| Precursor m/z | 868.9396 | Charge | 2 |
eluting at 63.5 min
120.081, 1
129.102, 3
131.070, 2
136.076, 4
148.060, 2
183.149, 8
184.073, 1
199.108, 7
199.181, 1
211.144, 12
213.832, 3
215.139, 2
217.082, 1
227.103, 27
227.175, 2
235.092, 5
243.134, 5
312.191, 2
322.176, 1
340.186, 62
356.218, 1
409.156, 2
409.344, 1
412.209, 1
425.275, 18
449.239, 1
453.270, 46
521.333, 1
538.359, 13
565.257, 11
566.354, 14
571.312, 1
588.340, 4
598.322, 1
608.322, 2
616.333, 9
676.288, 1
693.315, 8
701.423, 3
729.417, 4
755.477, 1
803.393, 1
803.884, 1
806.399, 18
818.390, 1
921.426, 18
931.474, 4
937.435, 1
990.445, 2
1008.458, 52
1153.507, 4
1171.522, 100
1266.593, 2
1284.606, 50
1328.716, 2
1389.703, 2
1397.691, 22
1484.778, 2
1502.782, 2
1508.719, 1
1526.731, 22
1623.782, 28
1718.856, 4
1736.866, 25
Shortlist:
1) IPELLYSDLQRSSSE	99%
Chemical formula: C75H121N19O28; Calculated monoisotopic mass: 1735.8628 Da; Precursor error: +1.0 ppm; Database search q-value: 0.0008; Protein: C-C chemokine receptor type 7 (CCR7, P32248); Location: 191-205; Measured neutral mass: 1735.865 Da; Residues whose order the peaks leave open: none
Annotated peaks:
- immonium Y, 136.076
- y1, 148.060
- a2, 183.149
- internal-PE-CO, 199.108
- internal-LL-CO, 199.181
- b2, 211.144
- internal-EL-CO, 215.139
- y2-H2O, 217.082
- internal-PE, 227.103
- internal-LL, 227.175
- y2, 235.092
- internal-EL, 243.134
- a3, 312.191
- b3-H2O, 322.176
- b3, 340.186
- internal-ELL, 356.218
- y4, 409.156
- a4, 425.275
- b4, 453.270
- a5, 538.359
- y5, 565.257
- b5, 566.354
- internal-PELLY, 616.333
- y6-NH3, 676.288
- y6, 693.315
- a6, 701.423
- b6, 729.417
- y14-H2O 2+, 803.393
- y14-NH3 2+, 803.884
- y7, 806.399
- y8, 921.426
- b8, 931.474
- y9-H2O, 990.445
- y9, 1008.458
- y10-H2O, 1153.507
- y10, 1171.522
- y11-H2O, 1266.593
- y11, 1284.606
- b11, 1328.716
- y12, 1397.691
- b13-H2O, 1484.778
- b13, 1502.782
- y13-H2O, 1508.719
- y13, 1526.731
- y14, 1623.782
- precursor, 1736.866

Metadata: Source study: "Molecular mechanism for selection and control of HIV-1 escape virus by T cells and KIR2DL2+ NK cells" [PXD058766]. Organisms in this study: Homo sapiens and Human immunodeficiency virus 1. Protease: none. Note that the instrument was Q Exactive HF.